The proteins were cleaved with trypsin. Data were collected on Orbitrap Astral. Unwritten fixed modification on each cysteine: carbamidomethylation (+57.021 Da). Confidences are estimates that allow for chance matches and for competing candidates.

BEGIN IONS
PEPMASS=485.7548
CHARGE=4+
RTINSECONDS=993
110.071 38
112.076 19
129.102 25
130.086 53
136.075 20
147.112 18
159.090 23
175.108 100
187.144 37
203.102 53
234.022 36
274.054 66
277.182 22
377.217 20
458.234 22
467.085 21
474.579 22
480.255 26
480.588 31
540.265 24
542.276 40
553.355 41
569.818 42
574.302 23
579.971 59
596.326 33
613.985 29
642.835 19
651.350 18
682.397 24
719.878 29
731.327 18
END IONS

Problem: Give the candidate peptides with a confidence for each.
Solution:
#1 TTLGEHYGTINAEHLKR (99%)

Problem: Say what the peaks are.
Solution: 110.071 immonium H | 136.075 immonium Y | 175.108 a2 | 203.102 b2 | 277.182 y4++ | 377.217 y6++ | 480.255 y12+++ | 480.588 y12+++ isotope | 542.276 y14+++ | 553.355 y4 | 569.818 y10++ | 579.971 y15+++ | 642.835 y11-NH3++ | 651.350 y11++ | 682.397 y5 | 719.878 y12++

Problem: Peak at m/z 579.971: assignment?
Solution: At m/z 579.971 the ion is y15+++, which denotes the last 15 residues (LGEHYGTINAEHLKR), charge 3+.

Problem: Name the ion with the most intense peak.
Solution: What appears at m/z 175.108 is a2, namely the first 2 residues (TT), charge 1+, minus CO.